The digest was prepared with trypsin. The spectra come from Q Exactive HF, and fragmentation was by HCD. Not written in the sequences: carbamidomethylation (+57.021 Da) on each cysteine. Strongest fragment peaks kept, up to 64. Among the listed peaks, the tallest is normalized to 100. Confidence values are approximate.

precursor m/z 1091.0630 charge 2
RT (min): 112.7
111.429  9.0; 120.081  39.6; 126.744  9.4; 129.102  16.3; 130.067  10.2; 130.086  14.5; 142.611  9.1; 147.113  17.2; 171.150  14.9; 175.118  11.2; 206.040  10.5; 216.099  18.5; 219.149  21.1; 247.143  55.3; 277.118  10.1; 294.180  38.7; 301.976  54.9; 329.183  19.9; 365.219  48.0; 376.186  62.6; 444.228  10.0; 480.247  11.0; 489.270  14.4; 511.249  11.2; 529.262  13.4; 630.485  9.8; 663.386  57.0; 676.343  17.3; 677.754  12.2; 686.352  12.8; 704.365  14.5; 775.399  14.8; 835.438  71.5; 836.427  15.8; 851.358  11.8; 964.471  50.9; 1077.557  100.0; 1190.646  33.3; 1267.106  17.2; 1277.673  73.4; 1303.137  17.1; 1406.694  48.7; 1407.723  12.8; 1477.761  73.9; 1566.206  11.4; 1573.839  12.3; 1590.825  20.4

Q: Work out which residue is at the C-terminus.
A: Residue: lysine (K).

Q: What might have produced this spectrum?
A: VFESQLAESILEGDGQLAFK, high

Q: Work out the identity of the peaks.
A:
immonium F 120.081
y1-H2O+ 129.102
y1-NH3+ 130.086
y1+ 147.113
SQ internal 216.099
a2+ 219.149
b2+ 247.143
FE internal 277.118
y2+ 294.180
SQL internal 329.183
y3+ 365.219
b3+ 376.186
y6+ 663.386
b6-H2O+ 686.352
b6+ 704.365
b7+ 775.399
y8+ 835.438
y9+ 964.471
y10+ 1077.557
y11+ 1190.646
y12+ 1277.673
y13+ 1406.694
y14+ 1477.761
y15-NH3+ 1573.839
y15+ 1590.825

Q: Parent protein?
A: Protein TIC236, chloroplastic (TIC236, F4ISL7), residues 2031 to 2050; number of other genes with the same peptide: 4.

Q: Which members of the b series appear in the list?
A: b2, b3, b6 and b7.

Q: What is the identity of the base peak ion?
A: m/z 1077.557 is due to y10+, that is, the last 10 residues (LEGDGQLAFK), charge 1+.

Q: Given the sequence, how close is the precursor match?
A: Error in ppm: +5.2 (calculated m/z 1091.0573).